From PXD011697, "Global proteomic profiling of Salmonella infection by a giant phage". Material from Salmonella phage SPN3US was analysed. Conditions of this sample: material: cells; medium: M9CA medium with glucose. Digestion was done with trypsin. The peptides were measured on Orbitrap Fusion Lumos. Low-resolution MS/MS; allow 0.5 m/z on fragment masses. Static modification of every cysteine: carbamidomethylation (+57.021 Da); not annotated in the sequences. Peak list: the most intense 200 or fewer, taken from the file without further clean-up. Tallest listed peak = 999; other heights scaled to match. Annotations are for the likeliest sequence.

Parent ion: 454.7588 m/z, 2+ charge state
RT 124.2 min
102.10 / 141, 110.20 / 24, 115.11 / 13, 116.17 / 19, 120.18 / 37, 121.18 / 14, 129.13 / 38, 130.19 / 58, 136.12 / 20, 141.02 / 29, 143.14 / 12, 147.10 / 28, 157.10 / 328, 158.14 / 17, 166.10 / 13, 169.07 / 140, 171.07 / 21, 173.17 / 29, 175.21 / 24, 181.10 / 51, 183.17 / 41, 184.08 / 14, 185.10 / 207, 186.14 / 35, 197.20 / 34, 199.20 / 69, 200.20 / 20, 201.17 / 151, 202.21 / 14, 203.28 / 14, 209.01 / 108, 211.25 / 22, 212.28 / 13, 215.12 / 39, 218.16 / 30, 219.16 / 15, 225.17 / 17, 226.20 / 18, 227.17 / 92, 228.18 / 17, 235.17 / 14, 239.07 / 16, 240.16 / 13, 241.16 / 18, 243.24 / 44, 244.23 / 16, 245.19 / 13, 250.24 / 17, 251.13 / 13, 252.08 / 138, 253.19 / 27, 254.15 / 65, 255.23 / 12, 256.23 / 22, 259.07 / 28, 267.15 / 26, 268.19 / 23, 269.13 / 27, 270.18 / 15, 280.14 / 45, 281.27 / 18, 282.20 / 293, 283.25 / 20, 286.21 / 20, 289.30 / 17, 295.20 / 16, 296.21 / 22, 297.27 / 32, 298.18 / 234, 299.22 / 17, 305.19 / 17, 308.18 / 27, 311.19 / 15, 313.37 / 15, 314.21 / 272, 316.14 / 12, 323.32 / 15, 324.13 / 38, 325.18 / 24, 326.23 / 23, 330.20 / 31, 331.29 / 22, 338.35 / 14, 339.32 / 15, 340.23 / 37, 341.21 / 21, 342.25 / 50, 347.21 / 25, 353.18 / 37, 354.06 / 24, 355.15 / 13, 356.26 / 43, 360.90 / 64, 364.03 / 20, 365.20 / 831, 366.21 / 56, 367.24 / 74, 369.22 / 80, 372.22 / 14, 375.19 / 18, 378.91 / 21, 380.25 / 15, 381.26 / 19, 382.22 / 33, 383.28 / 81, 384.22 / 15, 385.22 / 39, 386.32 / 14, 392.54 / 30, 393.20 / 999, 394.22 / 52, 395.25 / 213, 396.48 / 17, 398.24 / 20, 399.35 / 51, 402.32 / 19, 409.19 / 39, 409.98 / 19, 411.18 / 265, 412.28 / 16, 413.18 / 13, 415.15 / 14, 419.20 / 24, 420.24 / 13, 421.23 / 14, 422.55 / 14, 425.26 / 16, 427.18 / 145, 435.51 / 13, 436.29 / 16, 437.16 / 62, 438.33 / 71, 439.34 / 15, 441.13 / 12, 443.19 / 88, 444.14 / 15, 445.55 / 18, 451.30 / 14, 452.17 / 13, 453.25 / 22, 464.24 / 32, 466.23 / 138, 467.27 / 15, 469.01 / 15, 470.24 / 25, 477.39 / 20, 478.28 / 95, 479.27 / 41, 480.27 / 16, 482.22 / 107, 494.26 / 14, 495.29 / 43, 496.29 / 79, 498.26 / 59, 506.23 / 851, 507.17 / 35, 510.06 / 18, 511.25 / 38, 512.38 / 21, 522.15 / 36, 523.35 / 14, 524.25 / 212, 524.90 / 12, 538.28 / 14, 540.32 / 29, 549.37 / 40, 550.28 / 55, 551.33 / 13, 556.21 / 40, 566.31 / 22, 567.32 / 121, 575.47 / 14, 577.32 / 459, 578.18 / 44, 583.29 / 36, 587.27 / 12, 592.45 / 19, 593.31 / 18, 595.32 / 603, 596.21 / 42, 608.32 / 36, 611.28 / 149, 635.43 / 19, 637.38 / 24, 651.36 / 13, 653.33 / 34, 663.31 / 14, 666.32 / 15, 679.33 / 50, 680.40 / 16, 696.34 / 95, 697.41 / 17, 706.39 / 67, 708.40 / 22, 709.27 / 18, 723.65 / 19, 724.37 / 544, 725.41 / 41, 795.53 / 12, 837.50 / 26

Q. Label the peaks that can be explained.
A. 215.12 (y2) | 314.21 (y3) | 411.18 (y4) | 482.22 (y5) | 611.28 (y6) | 708.40 (y7) | 201.17 (b2) | 298.18 (b3) | 427.18 (b4) | 498.26 (b5) | 595.32 (b6) | 296.21 (y3-H2O) | 183.17 (b2-H2O) | 280.14 (b3-H2O) | 409.19 (b4-H2O) | 577.32 (b6-H2O) | 173.17 (a2) | 567.32 (a6) | 412.28 (y4+i) | 578.18 (b6-H2O+i) | 596.21 (b6+i)

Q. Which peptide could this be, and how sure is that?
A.
  ISPEAPVPV (firm, 99%)

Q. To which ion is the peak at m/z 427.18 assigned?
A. Ion: b4. m/z: 427.18. Corresponds to the first 4 residues (ISPE), charge 1+.

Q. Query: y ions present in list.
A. y2, y3, y4, y5, y6 and y7.